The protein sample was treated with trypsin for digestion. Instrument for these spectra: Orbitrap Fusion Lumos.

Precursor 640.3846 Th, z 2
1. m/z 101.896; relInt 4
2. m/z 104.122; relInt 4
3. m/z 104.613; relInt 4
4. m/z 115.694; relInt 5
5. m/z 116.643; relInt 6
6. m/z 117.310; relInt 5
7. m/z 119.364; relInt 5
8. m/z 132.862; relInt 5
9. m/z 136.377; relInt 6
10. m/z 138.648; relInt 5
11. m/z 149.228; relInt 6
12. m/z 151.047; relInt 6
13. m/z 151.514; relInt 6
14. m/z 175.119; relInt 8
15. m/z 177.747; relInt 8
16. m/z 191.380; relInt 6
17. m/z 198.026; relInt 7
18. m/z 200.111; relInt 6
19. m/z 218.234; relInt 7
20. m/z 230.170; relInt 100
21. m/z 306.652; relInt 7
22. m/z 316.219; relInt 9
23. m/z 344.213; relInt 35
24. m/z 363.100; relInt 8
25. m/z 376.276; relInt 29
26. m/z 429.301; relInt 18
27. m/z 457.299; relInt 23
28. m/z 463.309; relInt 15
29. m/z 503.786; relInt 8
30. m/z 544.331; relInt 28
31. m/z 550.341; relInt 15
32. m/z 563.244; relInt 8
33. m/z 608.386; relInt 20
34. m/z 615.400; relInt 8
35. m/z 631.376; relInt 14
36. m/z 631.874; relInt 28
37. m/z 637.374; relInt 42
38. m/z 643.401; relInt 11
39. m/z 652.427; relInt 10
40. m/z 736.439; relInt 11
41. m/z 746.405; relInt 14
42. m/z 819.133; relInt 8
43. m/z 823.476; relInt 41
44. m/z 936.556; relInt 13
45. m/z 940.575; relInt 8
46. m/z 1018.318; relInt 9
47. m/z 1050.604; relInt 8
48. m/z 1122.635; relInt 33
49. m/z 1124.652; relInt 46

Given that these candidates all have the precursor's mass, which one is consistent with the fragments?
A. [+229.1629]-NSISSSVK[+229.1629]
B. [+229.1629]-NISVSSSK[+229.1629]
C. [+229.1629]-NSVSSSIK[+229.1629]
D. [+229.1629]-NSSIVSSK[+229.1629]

[+229.1629]-NISVSSSK[+229.1629], option B. The counts of b and y ions that match are 5 for A, 11 for B, 3 for C and 5 for D.

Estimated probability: 99%
Fragment annotation:
y_1	376.276
y_2	463.309
y_3	550.341
y_4	637.374
y_5	736.439
y_6	823.476
y_7	936.556
b_1	344.213
b_2	457.299
b_3	544.331
b_4	643.401
a_1	316.219
a_2	429.301
precursor-H2O²⁺	631.376
precursor-NH3²⁺	631.874
intact tag	230.170